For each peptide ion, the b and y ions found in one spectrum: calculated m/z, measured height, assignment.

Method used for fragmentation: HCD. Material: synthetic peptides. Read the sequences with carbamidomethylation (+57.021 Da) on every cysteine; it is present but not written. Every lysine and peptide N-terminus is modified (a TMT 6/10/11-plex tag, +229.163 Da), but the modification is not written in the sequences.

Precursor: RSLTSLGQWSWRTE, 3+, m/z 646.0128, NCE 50
• 1072.631 → 19 [b8]
• 1049.480 → 22 [y8]
• 944.573 → 31 [b7]
• 887.551 → 16 [b6]
• 864.400 → 75 [y6]
• 774.467 → 25 [b5]
• 687.435 → 25 [b4]
• 678.321 → 100 [y5]
• 591.289 → 66 [y4]
• 586.387 → 22 [b3]
• 536.819 → 38 [b8^2]
• 473.303 → 34 [b2]
• 472.790 → 56 [b7^2]
• 444.279 → 25 [b6^2]
• 405.209 → 59 [y3]
• 387.737 → 78 [b5^2]
• 386.271 → 62 [b1]
• 293.697 → 9 [b3^2]
• 249.108 → 44 [y2]
• 237.155 → 66 [b2^2]
• 193.639 → 75 [b1^2]
• 148.060 → 69 [y1]

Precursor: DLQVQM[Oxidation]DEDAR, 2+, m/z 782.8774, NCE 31
• 1390.636 → 4 [b10]
• 1319.599 → 43 [b9]
• 1220.558 → 10 [y10]
• 1204.572 → 6 [b8]
• 1107.474 → 6 [y9]
• 1075.529 → 12 [b7]
• 979.415 → 4 [y8]
• 880.346 → 5 [y7]
• 813.467 → 23 [b5]
• 752.288 → 3 [y6]
• 685.408 → 24 [b4]
• 586.340 → 27 [b3]
• 490.226 → 28 [y4]
• 458.281 → 10 [b2]
• 361.183 → 4 [y3]
• 345.197 → 21 [b1]
• 246.156 → 100 [y2]
• 175.119 → 10 [y1]

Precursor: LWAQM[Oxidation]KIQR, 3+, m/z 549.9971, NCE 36
• 737.436 → 2 [b8^2]
• 728.429 → 4 [b4]
• 673.407 → 2 [b7^2]
• 653.369 → 2 [y8^2]
• 616.865 → 2 [b6^2]
• 600.371 → 7 [b3]
• 529.334 → 100 [b2]
• 416.262 → 2 [y3]
• 387.263 → 2 [y4^2]
• 343.254 → 8 [b1]
• 303.178 → 1 [y2]
• 175.119 → 13 [y1]

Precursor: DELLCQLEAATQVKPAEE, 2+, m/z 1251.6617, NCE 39
• 1700.873 → 2 [b13]
• 1601.804 → 2 [b12]
• 1473.746 → 3 [b11]
• 1401.742 → 2 [y11]
• 1372.698 → 7 [b10]
• 1301.661 → 10 [b9]
• 1272.700 → 2 [y10]
• 1230.624 → 19 [b8]
• 1201.663 → 3 [y9]
• 1130.625 → 4 [y8]
• 1101.581 → 16 [b7]
• 1029.578 → 12 [y7]
• 988.497 → 33 [b6]
• 901.519 → 7 [y6]
• 860.439 → 26 [b5]
• 802.451 → 32 [y5]
• 700.408 → 55 [b4]
• 587.324 → 82 [b3]
• 474.240 → 100 [b2]
• 445.193 → 9 [y4]
• 348.140 → 1 [y3]
• 345.197 → 53 [b1]
• 277.103 → 2 [y2]
• 148.060 → 1 [y1]

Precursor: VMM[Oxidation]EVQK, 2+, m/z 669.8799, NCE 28
• 1010.521 → 50 [y6]
• 963.484 → 14 [b6]
• 879.481 → 21 [y5]
• 835.426 → 21 [b5]
• 736.357 → 21 [b4]
• 732.445 → 21 [y4]
• 603.403 → 29 [y3]
• 504.334 → 36 [y2]
• 460.279 → 36 [b2]
• 376.276 → 57 [y1]
• 329.239 → 100 [b1]

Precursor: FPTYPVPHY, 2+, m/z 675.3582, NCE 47
• 934.524 → 2 [b6]
• 835.455 → 3 [b5]
• 738.402 → 62 [b4]
• 575.339 → 77 [b3]
• 474.291 → 15 [b2]
• 416.193 → 8 [y3]
• 377.239 → 100 [b1]
• 319.140 → 51 [y2]
• 182.081 → 1 [y1]

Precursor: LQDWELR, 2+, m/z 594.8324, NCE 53
• 772.419 → 2 [b4]
• 603.325 → 11 [y4]
• 586.340 → 53 [b3]
• 471.313 → 19 [b2]
• 417.246 → 3 [y3]
• 343.254 → 38 [b1]
• 288.203 → 59 [y2]
• 175.119 → 100 [y1]

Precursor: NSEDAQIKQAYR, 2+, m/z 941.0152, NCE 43
• 1706.911 → 6 [b11]
• 1537.817 → 4 [y11]
• 1450.785 → 4 [y10]
• 1321.743 → 10 [y9]
• 1206.716 → 51 [y8]
• 1135.678 → 7 [y7]
• 1007.620 → 6 [y6]
• 987.494 → 17 [b7]
• 894.536 → 15 [y5]
• 874.410 → 50 [b6]
• 772.428 → 6 [b10^2]
• 746.352 → 26 [b5]
• 736.909 → 14 [b9^2]
• 675.315 → 100 [b4]
• 672.880 → 18 [b8^2]
• 603.861 → 19 [y8^2]
• 560.288 → 25 [b3]
• 537.278 → 20 [y4]
• 504.314 → 3 [y6^2]
• 431.245 → 30 [b2]
• 409.219 → 21 [y3]
• 344.213 → 68 [b1]
• 338.182 → 15 [y2]
• 175.119 → 69 [y1]

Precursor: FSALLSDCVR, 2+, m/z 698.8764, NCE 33
• 1222.634 → 8 [b9]
• 1123.566 → 7 [b8]
• 1020.514 → 21 [y9]
• 963.535 → 53 [b7]
• 933.482 → 6 [y8]
• 862.445 → 6 [y7]
• 848.508 → 7 [b6]
• 761.476 → 18 [b5]
• 648.392 → 24 [b4]
• 535.308 → 17 [b3]
• 464.271 → 9 [b2]
• 434.218 → 100 [y3]
• 377.239 → 20 [b1]
• 175.119 → 30 [y1]